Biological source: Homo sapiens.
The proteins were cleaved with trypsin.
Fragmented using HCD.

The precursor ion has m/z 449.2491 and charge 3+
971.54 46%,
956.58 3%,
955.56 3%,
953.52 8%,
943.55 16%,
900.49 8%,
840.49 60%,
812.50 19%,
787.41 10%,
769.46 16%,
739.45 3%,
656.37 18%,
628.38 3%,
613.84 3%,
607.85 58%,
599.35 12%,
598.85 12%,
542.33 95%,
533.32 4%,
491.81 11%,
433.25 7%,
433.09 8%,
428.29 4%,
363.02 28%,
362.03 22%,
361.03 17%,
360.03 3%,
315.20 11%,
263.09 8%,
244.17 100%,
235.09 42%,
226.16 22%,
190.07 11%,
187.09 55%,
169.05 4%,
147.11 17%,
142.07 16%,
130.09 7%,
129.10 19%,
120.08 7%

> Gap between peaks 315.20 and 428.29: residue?
gap=113.09; residue=leucine or isoleucine (L/I); residue mass=113.08

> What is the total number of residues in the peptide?
The peptide has 12 residues.

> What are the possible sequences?
MMTGLRVELAPK (high, 99%)

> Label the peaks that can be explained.
147.11 is y1 | 244.17 is y2 | 315.20 is y3 | 428.29 is y4 | 812.50 is y7 | 491.81 is y9++ | 542.33 is y10++ | 607.85 is y11++ | 263.09 is b2 | 129.10 is y1-H2O | 130.09 is y1-NH3 | 226.16 is y2-H2O | 533.32 is y10-H2O++ | 598.85 is y11-H2O++ | 235.09 is a2 | 599.35 is y11-H2O++ iso1